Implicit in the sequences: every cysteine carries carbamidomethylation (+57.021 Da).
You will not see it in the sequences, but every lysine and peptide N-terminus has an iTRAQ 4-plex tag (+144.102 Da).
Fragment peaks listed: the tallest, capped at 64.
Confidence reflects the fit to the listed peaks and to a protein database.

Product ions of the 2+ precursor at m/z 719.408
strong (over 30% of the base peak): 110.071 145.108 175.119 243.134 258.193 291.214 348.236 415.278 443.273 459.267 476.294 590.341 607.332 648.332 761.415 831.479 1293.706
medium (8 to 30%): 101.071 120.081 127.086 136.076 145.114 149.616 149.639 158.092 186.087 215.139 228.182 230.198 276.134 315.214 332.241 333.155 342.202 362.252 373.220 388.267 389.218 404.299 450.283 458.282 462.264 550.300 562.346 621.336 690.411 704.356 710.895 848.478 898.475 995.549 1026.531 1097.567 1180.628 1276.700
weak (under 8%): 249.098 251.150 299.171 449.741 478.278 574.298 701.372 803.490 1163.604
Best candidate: IGQFQLMQGK
Estimated confidence: 99%
Molecular formula: C59[13C]6H108N16[15N]2O16S; Theoretical neutral mass: 1436.8053 Da; Explained intensity: 62%; Neutral mass: 1436.801 Da; Stretches of unproven order: Q5-L6
Identified fragments:
145.108  whole tag
348.236  y2
291.214  y1
443.273  b3
607.332  y4
459.267  y3-17
476.294  y3
258.193  b1
590.341  b4
415.278  a3
831.479  b6
1180.628  y9
230.198  a1
562.346  a4
276.134  int. QF
995.549  y7
848.478  y6
120.081  F immonium
458.282  y3-18
333.155  int. GQF
186.087  int. GQ
315.214  b2
389.218  int. FQL
158.092  int. GQ-28
710.895  parent-17^2
101.071  Q immonium
1163.604  y9-17
701.372  b5-17
803.490  a6

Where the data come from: The specimen is from Mus musculus. Conditions of this sample: material: sperm; itraq mix: Cmtm4 knockout and wild type. Cleavage enzyme: trypsin. Instrument of acquisition: Q Exactive.